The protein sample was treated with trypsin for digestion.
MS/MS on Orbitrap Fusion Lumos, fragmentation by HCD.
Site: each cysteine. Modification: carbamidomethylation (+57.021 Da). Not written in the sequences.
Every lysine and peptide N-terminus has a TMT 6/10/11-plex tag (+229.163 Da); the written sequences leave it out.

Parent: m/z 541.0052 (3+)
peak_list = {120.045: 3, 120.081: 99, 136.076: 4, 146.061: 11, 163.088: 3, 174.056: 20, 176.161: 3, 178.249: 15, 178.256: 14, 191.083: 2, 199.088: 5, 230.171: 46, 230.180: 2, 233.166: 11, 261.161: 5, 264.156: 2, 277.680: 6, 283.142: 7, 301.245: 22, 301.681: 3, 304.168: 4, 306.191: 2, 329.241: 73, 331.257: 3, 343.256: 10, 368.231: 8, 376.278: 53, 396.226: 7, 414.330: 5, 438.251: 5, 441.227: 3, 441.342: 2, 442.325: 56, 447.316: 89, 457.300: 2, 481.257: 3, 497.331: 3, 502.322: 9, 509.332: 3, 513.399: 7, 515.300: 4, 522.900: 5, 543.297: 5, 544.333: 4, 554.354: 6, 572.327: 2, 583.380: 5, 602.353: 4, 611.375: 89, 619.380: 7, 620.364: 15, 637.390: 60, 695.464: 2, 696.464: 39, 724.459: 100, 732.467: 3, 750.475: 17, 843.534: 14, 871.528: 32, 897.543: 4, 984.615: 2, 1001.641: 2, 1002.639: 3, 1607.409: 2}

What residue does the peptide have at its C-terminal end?
Lysine [K].

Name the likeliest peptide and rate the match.
1) VPAGGLFLW(+3.99)AK: 0.90

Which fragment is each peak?
120.08 imm. F, 230.17 whole tag, 233.17 int. LF-CO, 261.16 int. LF, 283.14 int. PAGG, 301.25 a1+, 304.17 int. LW(+3.99), 329.24 b1+, 376.28 y1+, 396.23 int. PAGGL, 447.32 y2+, 497.33 b3+, 543.30 int. PAGGLF, 554.35 b4+, 583.38 a5+, 611.38 b5+, 619.38 y3-H2O+, 620.36 y3-NH3+, 637.39 y3+, 696.46 a6+, 724.46 b6+, 732.47 y4-H2O+, 750.48 y4+, 843.53 a7+, 871.53 b7+, 897.54 y5+, 984.62 b8+

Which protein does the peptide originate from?
Putative transcriptional regulator, GntR family (Dhaf_3288, B8G2F6), residues 314 to 324.